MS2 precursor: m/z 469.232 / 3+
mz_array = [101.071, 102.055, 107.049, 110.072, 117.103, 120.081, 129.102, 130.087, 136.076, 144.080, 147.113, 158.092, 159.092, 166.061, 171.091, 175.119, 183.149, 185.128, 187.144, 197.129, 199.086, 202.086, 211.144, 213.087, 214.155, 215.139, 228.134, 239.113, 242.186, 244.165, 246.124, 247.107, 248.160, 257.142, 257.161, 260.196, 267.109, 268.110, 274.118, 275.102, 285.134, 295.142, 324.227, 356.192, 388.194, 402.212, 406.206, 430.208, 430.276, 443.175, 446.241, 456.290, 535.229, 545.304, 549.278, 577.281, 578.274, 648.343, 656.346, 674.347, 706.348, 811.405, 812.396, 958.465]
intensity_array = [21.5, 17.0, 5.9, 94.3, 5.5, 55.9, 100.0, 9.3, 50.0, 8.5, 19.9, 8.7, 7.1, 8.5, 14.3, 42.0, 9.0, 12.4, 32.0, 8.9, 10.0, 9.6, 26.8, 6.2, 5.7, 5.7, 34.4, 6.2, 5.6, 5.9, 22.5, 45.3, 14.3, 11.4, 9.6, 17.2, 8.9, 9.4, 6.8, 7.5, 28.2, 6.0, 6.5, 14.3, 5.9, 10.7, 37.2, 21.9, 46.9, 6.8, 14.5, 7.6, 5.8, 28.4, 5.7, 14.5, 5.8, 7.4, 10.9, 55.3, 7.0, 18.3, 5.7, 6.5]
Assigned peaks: 101.07 a1; 102.06 immonium E; 110.07 immonium H; 120.08 immonium F; 136.08 immonium Y; 158.09 y1-NH3; 175.12 y1; 239.11 internal HE-CO; 257.14 internal FH-CO; 257.16 y2-NH3; 267.11 internal HE; 274.12 b2-H2O; 275.10 b2-NH3; 285.13 internal FH; 406.21 y7++; 430.21 b4-H2O; 430.28 y4; 545.30 y5; 577.28 b5-H2O; 674.35 y6; 811.41 y7; 958.47 y8
Suggested sequence: QYGVFHEDGVVR
Estimated probability: 0.99
Molecular formula: C63H92N18O19; Calculated monoisotopic mass: 1404.6786 Da; Share of listed intensity explained: 51%; Cleavages seen: 6 of 11; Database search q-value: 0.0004; Source protein: Zinc-containing alcohol dehydrogenase (mig-6, Q7S0R4); Protein positions: 124-135; Taxon: Neurospora crassa; Residues whose order the peaks leave open: Q1-V4, G9-V11

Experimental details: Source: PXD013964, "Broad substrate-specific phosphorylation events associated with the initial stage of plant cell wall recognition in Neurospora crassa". The sample derives from Neurospora crassa. Sample details: strain: FGSC 2489; genotype: wild type; medium: Vogel's salts, pre-grown on 2% sucrose; treatment: glucomannodextrins; dose: 2 mM; time: 2 minute. Digestion was done with trypsin. The experiment used Q Exactive as its mass spectrometer.